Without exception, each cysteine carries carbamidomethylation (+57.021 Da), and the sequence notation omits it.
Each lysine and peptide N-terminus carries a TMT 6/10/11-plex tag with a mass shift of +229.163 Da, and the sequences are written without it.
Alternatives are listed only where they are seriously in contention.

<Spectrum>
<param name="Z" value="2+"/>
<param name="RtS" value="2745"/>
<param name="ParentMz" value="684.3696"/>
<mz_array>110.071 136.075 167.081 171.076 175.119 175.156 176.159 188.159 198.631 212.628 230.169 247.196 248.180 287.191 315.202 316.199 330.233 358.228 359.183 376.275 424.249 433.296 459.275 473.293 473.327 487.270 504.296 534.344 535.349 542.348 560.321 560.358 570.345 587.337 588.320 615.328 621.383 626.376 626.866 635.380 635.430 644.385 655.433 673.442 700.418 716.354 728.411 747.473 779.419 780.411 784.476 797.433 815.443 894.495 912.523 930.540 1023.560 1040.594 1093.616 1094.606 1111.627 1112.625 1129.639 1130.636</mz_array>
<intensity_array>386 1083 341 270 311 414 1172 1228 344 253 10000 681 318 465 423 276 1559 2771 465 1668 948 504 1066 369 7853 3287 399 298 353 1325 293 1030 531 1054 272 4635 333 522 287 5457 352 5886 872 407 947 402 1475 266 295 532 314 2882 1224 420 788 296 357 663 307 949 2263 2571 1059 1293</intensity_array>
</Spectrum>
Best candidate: QEQLS[Phospho]PK (confidence 0.99)
Modified residues: phosphorylation on S5
Chemical formula: C51[13C]8H101N12[15N]2O20P
Precursor mass error: -1.2 ppm
Share of listed intensity explained: 57%
What each peak is: 230.169 intact tag; 330.233 a1+; 358.228 b1+; 376.275 y1+; 459.275 a2+; 473.327 y2+; 487.270 b2+; 542.348 y3-H3PO4+; 587.337 a3+; 615.328 b3+; 635.380 prec-H3PO4++; 655.433 y4-H3PO4+; 700.418 a4+; 728.411 b4+; 797.433 b5-H3PO4+

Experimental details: The sample material stems from Homo sapiens. The sample: material: biliary tract cancer cells; strain: KKU-055; time: 30 min; extract: Fe(III)-IMAC phosphopeptide enrichment. Protein cleavage by trypsin. Acquisition instrument: Q Exactive.